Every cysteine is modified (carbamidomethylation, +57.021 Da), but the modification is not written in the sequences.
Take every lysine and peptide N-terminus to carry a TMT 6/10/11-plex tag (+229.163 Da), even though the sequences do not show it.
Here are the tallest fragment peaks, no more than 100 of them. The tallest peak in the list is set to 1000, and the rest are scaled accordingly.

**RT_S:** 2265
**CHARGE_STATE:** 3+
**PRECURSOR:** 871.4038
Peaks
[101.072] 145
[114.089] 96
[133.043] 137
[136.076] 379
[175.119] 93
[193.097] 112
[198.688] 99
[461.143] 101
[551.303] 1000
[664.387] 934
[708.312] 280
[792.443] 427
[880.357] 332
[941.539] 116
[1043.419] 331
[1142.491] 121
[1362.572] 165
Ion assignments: 175.119 is y1 | 708.312 is y6 | 880.357 is y8 | 1043.419 is y9 | 1142.491 is y10 | 1362.572 is y12 | 551.303 is b3 | 664.387 is b4 | 792.443 is b5 | 101.072 is Q immonium | 133.043 is C(cam) immonium | 136.076 is Y immonium
Rank 1: YSAIQQACVGYVYGDSTCGQR
ID confidence: 90%
Modified residues: only the fixed ones
Molecular formula: C108[13C]4H171N30[15N]O37S2
Mass error: -3.9 ppm
Share of listed intensity explained: 89%
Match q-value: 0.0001

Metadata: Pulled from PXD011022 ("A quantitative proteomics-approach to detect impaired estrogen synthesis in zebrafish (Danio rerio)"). Biological source: Danio rerio. Conditions of this sample: material: liver; time: 21 days exposure. Protein cleavage by trypsin. The data come from Q Exactive.